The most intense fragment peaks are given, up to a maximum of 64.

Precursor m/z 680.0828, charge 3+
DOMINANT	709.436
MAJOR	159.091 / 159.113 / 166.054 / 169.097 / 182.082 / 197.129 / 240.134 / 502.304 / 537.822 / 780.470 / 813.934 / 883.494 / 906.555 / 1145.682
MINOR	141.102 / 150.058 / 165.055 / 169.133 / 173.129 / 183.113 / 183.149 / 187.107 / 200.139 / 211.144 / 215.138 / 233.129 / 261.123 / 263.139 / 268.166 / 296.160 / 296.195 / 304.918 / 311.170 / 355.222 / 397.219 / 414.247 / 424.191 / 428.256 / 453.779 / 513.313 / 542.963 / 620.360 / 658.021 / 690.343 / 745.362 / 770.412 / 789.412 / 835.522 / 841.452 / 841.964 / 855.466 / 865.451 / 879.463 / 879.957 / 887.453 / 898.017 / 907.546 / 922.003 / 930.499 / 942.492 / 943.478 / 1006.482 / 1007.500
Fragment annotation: 414.25 (y4) | 513.31 (y5 +V) | 709.44 (y7 +PV) | 355.22 (y7++) | 780.47 (y8 +A) | 169.10 (b2 +AP) | 268.17 (b3 +V) | 835.52 (b9) | 906.56 (b10 +A) | 453.78 (b10++) | 502.30 (b11++ +P) | 537.82 (b12++ +A) | 1145.68 (b13 +A) | 397.22 (y4-NH3) | 141.10 (a2) | 240.13 (int(AAP)) | 296.20 (int(PVV)) | 311.17 (int(AAPA))
Plausible peptides:
#1 APVVAARVAAPAAIAPVVPAAR [99%]
Error: +2.7 ppm; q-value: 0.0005; Source protein: Calphotin-like (HERILL_LOCUS5707, A0A7R8UL47); Species: Hermetia illucens; Precursor neutral mass: 2037.227 Da

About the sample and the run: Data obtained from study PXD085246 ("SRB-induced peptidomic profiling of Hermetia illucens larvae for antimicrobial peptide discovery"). Biological source: Hermetia illucens. The peptides under study were measured in the absence of a protease digestion step. Instrument: Q Exactive HF-X (fragmentation by HCD).